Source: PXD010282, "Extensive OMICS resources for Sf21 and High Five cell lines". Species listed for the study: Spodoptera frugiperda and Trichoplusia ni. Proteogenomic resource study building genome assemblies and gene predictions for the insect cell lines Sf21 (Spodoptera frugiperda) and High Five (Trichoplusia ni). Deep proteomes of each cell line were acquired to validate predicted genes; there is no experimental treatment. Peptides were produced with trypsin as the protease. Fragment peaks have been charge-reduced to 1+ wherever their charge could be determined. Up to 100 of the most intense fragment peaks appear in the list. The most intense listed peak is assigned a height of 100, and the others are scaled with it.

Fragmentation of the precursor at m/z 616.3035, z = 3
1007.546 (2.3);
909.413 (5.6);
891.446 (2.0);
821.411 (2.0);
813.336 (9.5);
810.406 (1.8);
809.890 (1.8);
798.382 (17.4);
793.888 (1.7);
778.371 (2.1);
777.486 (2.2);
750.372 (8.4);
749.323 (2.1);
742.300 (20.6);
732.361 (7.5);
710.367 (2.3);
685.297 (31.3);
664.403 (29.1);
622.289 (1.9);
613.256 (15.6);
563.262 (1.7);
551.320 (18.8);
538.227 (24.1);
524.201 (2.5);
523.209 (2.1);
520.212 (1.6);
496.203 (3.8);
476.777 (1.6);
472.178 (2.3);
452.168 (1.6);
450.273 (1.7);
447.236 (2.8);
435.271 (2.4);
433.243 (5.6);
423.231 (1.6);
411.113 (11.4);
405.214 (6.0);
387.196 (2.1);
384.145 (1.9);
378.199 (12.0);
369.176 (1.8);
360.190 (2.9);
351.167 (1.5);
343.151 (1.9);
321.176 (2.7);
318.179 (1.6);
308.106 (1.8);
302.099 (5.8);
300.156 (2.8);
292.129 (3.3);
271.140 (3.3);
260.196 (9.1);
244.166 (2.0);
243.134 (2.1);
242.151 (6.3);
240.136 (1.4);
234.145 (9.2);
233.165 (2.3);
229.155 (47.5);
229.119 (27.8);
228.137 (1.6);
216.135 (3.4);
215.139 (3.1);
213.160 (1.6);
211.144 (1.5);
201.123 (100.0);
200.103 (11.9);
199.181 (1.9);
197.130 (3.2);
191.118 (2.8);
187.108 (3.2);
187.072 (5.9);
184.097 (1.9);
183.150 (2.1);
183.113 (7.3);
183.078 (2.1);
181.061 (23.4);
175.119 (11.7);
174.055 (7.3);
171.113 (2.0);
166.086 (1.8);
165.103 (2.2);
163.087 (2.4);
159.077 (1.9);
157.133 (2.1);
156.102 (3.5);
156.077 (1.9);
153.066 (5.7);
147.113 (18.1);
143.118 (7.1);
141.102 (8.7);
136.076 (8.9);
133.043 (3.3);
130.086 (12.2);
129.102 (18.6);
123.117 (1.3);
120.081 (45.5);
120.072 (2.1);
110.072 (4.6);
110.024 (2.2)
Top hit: unknown
Precursor neutral mass: 1845.889 Da